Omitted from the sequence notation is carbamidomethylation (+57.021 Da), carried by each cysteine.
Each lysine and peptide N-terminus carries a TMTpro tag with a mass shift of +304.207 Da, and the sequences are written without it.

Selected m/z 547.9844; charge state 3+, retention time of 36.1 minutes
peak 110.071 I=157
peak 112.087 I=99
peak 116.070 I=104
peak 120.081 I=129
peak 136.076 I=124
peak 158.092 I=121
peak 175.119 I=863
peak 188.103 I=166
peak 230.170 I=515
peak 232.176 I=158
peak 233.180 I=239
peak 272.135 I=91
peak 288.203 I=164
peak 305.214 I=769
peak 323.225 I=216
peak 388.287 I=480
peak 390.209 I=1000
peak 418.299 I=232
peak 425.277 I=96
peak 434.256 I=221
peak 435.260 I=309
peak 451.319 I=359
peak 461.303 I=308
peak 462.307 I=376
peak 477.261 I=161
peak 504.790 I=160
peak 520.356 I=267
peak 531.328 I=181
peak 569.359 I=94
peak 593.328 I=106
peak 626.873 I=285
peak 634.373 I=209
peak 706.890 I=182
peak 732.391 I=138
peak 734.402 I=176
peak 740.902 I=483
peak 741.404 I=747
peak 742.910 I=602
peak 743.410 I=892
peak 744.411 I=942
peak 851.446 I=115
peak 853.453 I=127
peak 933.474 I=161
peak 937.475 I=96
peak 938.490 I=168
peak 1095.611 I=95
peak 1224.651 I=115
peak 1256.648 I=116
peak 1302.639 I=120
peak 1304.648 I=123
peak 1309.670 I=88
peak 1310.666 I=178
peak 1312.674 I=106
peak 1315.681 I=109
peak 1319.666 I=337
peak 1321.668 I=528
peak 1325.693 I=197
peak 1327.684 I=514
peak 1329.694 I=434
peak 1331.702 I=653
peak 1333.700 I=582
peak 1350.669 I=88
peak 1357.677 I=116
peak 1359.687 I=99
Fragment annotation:
y3	390.21
y1	175.12
tag ion	305.21
b6^2+	626.87
b1	418.30
b3	634.37
y6^2+	504.79
y1-NH3	158.09
y8	1224.65
imm(R-NH3)	112.09
b5^2+	569.36
y2-NH3	272.14
Sequences that fit:
#1 ITDKADTNR [confident, 98%]
Molecular formula: C57[13C]14H122N16[15N]4O23
Monoisotopic mass: 1640.9343 Da
Mass error: -1.8 ppm
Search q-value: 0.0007
Taxon: Homo sapiens
Precursor neutral mass: 1640.931 Da
Order taken from the database: T2-D3, K4-A5, T7-N8

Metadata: The sample originates from Homo sapiens. The digesting enzyme was trypsin. Mass spectrometer: Orbitrap Exploris 480. Fragmentation method: HCD.